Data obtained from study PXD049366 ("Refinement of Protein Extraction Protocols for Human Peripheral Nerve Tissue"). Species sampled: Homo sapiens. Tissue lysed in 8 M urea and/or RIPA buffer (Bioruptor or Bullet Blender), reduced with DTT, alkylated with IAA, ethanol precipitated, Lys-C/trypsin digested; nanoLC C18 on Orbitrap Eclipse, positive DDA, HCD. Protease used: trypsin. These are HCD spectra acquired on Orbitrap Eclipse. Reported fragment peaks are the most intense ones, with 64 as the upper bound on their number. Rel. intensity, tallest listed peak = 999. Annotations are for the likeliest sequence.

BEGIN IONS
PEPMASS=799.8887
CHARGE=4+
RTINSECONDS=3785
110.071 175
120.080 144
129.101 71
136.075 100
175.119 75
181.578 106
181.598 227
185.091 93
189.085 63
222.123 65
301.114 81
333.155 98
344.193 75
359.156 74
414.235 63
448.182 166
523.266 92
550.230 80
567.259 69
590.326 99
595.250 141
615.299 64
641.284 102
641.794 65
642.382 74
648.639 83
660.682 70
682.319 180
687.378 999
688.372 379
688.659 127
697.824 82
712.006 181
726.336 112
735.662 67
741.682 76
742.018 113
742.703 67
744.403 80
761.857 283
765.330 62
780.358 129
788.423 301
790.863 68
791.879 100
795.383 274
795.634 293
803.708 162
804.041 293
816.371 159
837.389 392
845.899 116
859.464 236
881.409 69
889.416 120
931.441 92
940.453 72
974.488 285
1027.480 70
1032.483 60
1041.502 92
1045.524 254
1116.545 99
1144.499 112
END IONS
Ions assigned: 110.07 -> imm. H; 175.12 -> y1; 185.09 -> int. PS; 189.09 -> int. ST; 344.19 -> y7 2+; 359.16 -> int. TAAD; 523.27 -> y11 2+; 590.33 -> y6; 641.28 -> b13 2+; 687.38 -> y7; 697.82 -> b14 2+; 726.34 -> b15 2+; 741.68 -> b24 3+; 742.02 -> b24 3+ isotope; 761.86 -> b16 2+; 788.42 -> y8; 795.38 -> precursor-H2O 4+; 795.63 -> precursor-NH3 4+; 803.71 -> b26 3+; 804.04 -> b26 3+ isotope; 816.37 -> b8; 837.39 -> b27 3+; 845.90 -> b18 2+; 859.46 -> y9; 889.42 -> b19 2+; 974.49 -> y10; 1032.48 -> b22-NH3 2+; 1045.52 -> y11; 1144.50 -> b12
Peptide: SDSRPAMAPGSSHLGAPASTTTAADATPSGSLAR
P(correct): 90%
Modifications: none | Chemical formula: C130H214N42O50S | Calculated monoisotopic mass: 3195.5215 Da | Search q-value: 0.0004 | Protein's organism: Homo sapiens